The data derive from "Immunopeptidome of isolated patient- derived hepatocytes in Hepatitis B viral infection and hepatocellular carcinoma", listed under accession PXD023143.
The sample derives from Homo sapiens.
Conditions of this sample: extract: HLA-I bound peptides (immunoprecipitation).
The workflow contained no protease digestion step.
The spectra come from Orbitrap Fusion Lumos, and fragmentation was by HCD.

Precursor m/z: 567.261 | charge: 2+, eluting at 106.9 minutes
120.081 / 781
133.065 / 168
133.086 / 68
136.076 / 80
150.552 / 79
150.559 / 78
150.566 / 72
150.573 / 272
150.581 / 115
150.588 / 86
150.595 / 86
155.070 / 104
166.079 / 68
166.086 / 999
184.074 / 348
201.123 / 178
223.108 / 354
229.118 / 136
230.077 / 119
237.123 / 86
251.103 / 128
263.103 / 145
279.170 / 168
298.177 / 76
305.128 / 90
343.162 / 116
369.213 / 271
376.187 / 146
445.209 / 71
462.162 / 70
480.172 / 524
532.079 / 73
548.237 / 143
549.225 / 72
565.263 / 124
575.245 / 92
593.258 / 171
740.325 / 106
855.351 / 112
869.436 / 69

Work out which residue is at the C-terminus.
It is phenylalanine (F).

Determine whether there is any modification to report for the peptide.
None.

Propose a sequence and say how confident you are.
SYNDIFDLF
Estimated confidence: confident

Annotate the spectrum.
120.081 imm(F), 136.076 imm(Y), 166.086 y1, 201.123 internal DI-CO, 223.108 a2, 229.118 internal DI, 230.077 internal ND, 251.103 b2, 263.103 internal FD, 279.170 y2, 343.162 internal NDI, 376.187 y3-H2O, 462.162 b4-H2O, 480.172 b4, 565.263 a5, 575.245 b5-H2O, 593.258 b5, 740.325 b6, 855.351 b7

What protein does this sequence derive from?
UDP-glucuronosyltransferase 1A9 (UGT1A9, O60656), residues 112 to 120.